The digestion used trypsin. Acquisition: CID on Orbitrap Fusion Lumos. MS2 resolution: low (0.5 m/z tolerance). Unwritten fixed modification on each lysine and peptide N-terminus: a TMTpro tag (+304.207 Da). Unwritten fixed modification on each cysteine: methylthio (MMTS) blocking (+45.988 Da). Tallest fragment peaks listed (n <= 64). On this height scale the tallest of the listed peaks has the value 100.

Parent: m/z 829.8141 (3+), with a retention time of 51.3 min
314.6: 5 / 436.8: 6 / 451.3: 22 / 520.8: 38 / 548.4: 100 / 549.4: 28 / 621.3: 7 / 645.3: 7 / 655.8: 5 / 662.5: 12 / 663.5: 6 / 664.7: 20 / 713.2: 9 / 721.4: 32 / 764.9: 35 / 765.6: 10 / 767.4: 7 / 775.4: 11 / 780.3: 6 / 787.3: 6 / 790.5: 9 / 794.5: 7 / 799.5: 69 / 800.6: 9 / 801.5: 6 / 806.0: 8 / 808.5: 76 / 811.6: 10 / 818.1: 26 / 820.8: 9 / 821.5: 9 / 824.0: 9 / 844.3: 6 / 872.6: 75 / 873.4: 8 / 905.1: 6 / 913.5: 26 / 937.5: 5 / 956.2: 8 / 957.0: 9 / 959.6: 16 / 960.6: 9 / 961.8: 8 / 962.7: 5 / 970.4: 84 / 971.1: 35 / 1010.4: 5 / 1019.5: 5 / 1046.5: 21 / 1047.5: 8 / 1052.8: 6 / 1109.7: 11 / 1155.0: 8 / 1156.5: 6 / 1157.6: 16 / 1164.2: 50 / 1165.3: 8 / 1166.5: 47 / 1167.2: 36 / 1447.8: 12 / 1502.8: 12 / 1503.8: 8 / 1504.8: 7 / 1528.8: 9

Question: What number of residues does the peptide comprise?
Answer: The peptide is 15 residues long.

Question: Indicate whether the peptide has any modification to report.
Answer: No, nothing to report.

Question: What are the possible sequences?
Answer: SKTDNSSLSSPLNPK
Confidence: confident, 99%

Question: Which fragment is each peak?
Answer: 451.3 y1; 548.4 y2; 662.5 y3; 775.4 y4; 872.6 y5; 436.8 y5 2+; 959.6 y6; 1046.5 y7; 1447.8 y11; 520.8 b4 2+; 621.3 b6 2+; 664.7 b7 2+; 721.4 b8 2+; 1528.8 b9; 764.9 b9 2+; 808.5 b10 2+; 913.5 b12 2+; 970.4 b13 2+; 1019.5 b14 2+; 645.3 y3-NH3; 799.5 b10-H2O 2+; 549.4 y2 M+1; 663.5 y3 M+1; 873.4 y5 M+1; 960.6 y6 M+1; 1047.5 y7 M+1

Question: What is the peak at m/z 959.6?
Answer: At m/z 959.6 the ion is y6, which denotes the last 6 residues (SPLNPK), charge 1+.

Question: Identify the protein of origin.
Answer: Tyrosine-protein kinase BAZ1B (BAZ1B, Q9UIG0), residues 321 to 335.

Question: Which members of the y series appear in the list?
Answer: y1, y2, y3, y4, y5, y6, y7 and y11.

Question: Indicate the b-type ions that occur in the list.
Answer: b4, b6, b7, b8, b9, b10, b12, b13 and b14.